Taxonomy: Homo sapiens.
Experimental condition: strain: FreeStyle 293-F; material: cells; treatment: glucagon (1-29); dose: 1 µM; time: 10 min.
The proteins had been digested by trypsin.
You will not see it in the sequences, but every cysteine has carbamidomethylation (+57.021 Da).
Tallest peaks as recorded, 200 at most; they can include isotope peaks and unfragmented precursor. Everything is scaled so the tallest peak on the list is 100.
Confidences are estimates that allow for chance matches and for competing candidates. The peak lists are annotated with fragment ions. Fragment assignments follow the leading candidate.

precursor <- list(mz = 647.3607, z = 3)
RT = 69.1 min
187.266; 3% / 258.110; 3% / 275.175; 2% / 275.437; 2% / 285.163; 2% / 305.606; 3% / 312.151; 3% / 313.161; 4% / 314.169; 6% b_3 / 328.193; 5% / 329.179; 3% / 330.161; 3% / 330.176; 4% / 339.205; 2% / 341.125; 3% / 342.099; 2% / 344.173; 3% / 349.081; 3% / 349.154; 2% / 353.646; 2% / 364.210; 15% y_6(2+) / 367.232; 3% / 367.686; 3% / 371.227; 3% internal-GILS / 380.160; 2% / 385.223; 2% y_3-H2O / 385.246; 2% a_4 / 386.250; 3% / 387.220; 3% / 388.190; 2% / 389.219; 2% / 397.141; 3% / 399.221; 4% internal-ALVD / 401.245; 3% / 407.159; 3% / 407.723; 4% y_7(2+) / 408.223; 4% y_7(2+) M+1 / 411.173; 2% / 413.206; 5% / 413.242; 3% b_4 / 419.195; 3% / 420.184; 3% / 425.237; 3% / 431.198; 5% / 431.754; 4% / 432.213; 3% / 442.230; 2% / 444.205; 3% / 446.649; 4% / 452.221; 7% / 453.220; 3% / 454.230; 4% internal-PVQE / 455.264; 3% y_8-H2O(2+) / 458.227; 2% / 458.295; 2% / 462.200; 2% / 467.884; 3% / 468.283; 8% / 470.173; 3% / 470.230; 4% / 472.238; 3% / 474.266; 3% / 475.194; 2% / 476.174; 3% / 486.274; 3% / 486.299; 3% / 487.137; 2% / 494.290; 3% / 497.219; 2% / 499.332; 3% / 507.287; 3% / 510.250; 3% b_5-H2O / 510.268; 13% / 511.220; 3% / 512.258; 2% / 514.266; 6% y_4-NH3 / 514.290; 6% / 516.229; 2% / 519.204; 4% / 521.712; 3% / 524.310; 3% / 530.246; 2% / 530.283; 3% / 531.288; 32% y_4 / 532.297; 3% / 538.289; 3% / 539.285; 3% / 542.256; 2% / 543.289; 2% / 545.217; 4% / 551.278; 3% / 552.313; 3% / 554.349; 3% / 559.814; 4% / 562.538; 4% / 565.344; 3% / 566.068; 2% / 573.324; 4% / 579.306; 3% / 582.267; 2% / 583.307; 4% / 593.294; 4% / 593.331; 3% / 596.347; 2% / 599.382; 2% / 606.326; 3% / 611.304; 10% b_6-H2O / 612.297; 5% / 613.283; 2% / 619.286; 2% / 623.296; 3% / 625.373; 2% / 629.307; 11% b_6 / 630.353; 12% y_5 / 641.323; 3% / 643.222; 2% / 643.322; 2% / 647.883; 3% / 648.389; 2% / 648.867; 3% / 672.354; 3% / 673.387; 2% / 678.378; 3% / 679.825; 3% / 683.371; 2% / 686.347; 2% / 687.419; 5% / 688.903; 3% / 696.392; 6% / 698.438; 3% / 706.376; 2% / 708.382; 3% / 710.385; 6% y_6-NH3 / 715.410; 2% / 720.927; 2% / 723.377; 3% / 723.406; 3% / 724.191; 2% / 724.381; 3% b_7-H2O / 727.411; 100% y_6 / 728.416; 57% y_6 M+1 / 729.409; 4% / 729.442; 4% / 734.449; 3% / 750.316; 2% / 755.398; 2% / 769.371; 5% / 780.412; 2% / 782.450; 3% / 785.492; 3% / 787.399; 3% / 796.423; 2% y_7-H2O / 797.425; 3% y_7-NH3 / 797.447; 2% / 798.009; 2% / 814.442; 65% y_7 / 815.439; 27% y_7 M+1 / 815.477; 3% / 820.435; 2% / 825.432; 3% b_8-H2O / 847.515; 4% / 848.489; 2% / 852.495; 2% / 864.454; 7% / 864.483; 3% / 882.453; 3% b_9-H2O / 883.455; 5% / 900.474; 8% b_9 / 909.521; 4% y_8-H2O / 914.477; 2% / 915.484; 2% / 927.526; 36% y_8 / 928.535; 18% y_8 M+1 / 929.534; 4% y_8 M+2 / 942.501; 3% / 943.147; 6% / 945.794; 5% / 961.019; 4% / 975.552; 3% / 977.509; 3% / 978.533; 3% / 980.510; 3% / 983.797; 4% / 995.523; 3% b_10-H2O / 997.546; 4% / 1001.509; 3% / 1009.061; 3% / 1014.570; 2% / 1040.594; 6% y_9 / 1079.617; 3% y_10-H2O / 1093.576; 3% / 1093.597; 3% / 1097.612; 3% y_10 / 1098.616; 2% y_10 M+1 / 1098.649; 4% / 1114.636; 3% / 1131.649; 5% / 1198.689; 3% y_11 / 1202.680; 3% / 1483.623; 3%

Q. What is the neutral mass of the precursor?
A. Computed: 1939.060 Da. Method: (m/z − 1.00728) × 3.

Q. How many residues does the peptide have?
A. A total of 18 residues.

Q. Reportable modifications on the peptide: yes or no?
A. Nope.

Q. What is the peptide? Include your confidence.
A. EALVDTLTGILSPVQEVR 99%

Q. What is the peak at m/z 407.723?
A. Ion: y_7(2+). m/z: 407.723. Corresponds to the last 7 residues (SPVQEVR), charge 2+.